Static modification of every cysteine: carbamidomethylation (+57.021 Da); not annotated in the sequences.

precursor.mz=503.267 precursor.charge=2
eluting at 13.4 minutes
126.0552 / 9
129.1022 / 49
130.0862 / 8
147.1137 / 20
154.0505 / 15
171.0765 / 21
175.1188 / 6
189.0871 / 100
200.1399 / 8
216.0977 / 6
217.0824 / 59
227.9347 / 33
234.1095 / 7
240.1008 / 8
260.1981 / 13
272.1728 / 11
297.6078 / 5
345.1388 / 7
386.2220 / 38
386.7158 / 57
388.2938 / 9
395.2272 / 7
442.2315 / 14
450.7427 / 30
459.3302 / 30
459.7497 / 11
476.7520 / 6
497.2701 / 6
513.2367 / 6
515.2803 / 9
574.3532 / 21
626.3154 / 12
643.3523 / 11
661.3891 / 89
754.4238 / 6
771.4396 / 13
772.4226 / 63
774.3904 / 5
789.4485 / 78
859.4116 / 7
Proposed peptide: SEQSDAKLK (prob. 99%)
Molecular formula: C41H72N12O17 | Monoisotopic mass: 1004.5138 Da | Cleavages seen: 8 of 8 | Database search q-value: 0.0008 | Precursor neutral mass: 1004.519 Da | Termini: one end was not made by the enzyme
Assigned peaks:
- 129.1022: y1-18
- 130.0862: y1-17
- 147.1137: y1
- 189.0871: a2
- 200.1399: internal-AK
- 216.0977: internal-QS
- 217.0824: b2
- 260.1981: y2
- 345.1388: b3
- 386.2220: y7-18^2+
- 386.7158: y7-17^2+
- 388.2938: y3
- 395.2272: y7^2+
- 450.7427: y8-18^2+
- 459.3302: y4
- 459.7497: y8^2+
- 574.3532: y5
- 661.3891: y6
- 771.4396: y7-18
- 772.4226: y7-17
- 789.4485: y7
- 859.4116: b8

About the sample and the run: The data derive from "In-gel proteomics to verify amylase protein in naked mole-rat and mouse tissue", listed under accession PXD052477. Species in the dataset: Mus musculus and Heterocephalus glaber. Sample conditions: extract: in-gel tryptic digest. Digestion enzyme: trypsin. Instrument: Orbitrap Exploris 480 (fragmentation by HCD).